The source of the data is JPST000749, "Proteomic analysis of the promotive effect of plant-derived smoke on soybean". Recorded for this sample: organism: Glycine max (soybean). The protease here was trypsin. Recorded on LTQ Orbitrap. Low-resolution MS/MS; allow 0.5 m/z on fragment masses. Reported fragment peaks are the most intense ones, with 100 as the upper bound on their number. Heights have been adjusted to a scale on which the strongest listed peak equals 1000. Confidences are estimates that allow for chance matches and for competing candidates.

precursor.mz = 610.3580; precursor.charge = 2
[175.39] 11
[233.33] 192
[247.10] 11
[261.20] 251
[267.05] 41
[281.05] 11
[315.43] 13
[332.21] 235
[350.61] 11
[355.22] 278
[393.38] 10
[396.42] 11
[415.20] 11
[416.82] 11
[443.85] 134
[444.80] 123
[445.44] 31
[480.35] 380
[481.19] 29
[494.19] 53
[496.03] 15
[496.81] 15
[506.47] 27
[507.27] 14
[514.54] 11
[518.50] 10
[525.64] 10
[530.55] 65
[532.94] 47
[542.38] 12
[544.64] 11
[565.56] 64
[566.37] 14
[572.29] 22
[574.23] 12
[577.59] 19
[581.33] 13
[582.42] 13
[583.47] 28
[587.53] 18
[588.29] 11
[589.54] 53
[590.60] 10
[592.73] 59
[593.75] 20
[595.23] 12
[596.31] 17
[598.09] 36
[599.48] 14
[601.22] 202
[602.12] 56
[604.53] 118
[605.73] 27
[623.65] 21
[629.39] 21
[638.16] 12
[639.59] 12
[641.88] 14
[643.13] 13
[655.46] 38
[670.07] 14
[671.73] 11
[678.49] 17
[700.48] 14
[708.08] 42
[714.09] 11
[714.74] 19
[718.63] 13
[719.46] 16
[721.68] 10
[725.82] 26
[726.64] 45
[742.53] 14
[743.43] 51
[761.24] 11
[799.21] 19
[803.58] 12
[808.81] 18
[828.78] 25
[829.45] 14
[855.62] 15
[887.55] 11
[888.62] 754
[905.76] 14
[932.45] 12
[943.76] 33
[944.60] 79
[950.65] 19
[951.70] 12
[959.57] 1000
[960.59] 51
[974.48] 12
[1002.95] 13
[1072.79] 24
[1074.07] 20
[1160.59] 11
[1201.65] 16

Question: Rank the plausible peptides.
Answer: FIAPILAEFAK
Estimated confidence: confident
Competing matches: n/a

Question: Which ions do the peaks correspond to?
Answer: a2 at 233.33, b2 at 261.20, b3 at 332.21, y9^2 at 480.35, y4 at 494.19, parent-H2O^2 at 601.22, b6 at 655.46, b7 at 726.64, y8 at 888.62, y9 at 959.57, y9 isotope at 960.59, y10 at 1072.79

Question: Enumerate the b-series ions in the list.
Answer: b2, b3, b6 and b7.